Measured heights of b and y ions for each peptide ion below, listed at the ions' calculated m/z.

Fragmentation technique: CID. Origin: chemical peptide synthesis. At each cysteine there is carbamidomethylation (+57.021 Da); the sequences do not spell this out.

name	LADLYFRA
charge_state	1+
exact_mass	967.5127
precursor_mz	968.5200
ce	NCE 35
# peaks
300.155  1 = b3; 556.288  3 = y4; 576.303  2 = b5; 669.372  100 = y5
723.371  2 = b6; 784.399  6 = y6; 879.472  16 = b7
$$$$

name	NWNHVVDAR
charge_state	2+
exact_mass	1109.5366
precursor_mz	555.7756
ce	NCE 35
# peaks
175.119  4 = y1; 246.156  100 = y2; 301.130  9 = b2; 348.693  2 = y6++
361.183  5 = y3; 405.714  8 = y7++; 415.172  2 = b3; 460.251  12 = y4
498.754  10 = y8++; 651.300  12 = b5; 696.379  16 = y6; 750.368  5 = b6
810.422  19 = y7; 865.395  96 = b7; 936.432  1 = b8
$$$$

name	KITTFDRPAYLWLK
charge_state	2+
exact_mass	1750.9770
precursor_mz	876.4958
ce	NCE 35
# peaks
260.197  4 = y2; 343.234  3 = b3; 431.743  3 = b7++; 444.282  2 = b4
445.760  5 = y7++; 446.276  15 = y3; 559.360  13 = y4; 581.324  4 = y9++
591.350  5 = b5; 597.319  1 = b10++; 653.861  20 = b11++; 654.859  3 = y10++
705.382  6 = y11++; 706.377  41 = b6; 722.424  7 = y5; 746.901  50 = b12++
755.906  21 = y12++; 793.461  5 = y6; 803.443  100 = b13++; 812.448  76 = y13++
862.478  25 = b7; 890.513  11 = y7; 959.531  2 = b8; 1030.568  8 = b9
1046.615  51 = y8; 1161.641  12 = y9; 1193.631  22 = b10; 1306.715  40 = b11
1308.710  11 = y10; 1409.758  3 = y11; 1492.795  32 = b12; 1510.805  8 = y12
1605.879  13 = b13; 1623.889  5 = y13
$$$$

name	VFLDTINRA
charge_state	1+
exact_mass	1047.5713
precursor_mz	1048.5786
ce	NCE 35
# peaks
360.228  1 = b3; 473.283  2 = y4; 475.255  1 = b4; 574.331  100 = y5
576.303  3 = b5; 689.387  9 = b6; 802.442  2 = y7; 803.430  3 = b7
949.510  2 = y8; 959.531  29 = b8
$$$$

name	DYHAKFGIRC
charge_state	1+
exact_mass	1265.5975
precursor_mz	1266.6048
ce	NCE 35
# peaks
416.156  2 = b3; 487.194  3 = b4; 505.255  1 = y4; 615.289  2 = b5
652.324  2 = y5; 762.357  2 = b6; 780.419  2 = y6; 819.378  2 = b7
851.456  2 = y7; 932.462  7 = b8; 988.515  3 = y8; 1088.564  21 = b9
1151.578  100 = y9
$$$$

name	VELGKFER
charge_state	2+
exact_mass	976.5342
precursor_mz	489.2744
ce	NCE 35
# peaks
175.119  7 = y1; 229.118  40 = b2; 290.166  2 = y4++; 304.162  2 = y2
318.677  4 = y5++; 342.202  5 = b3; 375.219  100 = y6++; 399.224  3 = b4
439.740  21 = y7++; 451.230  23 = y3; 527.319  2 = b5; 579.325  9 = y4
636.346  53 = y5; 674.387  2 = b6; 749.430  64 = y6; 803.430  7 = b7
878.473  4 = y7
$$$$

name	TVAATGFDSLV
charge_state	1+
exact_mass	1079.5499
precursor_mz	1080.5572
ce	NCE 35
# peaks
501.267  4 = b6; 637.319  6 = y6; 648.335  8 = b7; 738.367  26 = y7
763.362  26 = b8; 809.404  23 = y8; 850.394  25 = b9; 880.441  25 = y9
963.478  100 = b10; 979.509  2 = y10
$$$$

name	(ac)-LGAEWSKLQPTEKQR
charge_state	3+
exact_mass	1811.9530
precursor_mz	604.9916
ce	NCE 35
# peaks
213.123  13 = b2; 216.140  1 = y3++; 284.160  10 = b3; 303.178  2 = y2
379.711  21 = y6++; 407.708  2 = b7++; 413.203  9 = b4; 431.272  5 = y3
443.741  2 = y7++; 464.250  2 = b8++; 500.283  4 = y8++; 528.280  3 = b9++
560.315  5 = y4; 564.330  6 = y9++; 576.806  1 = b10++; 607.846  2 = y10++
661.363  6 = y5; 686.314  5 = b6; 691.851  8 = b12++; 700.886  72 = y11++
758.416  61 = y6; 765.407  63 = y12++; 800.926  11 = y13++; 814.409  7 = b7
829.436  100 = y14++; 886.474  4 = y7; 927.493  6 = b8; 999.558  3 = y8
1055.552  6 = b9
$$$$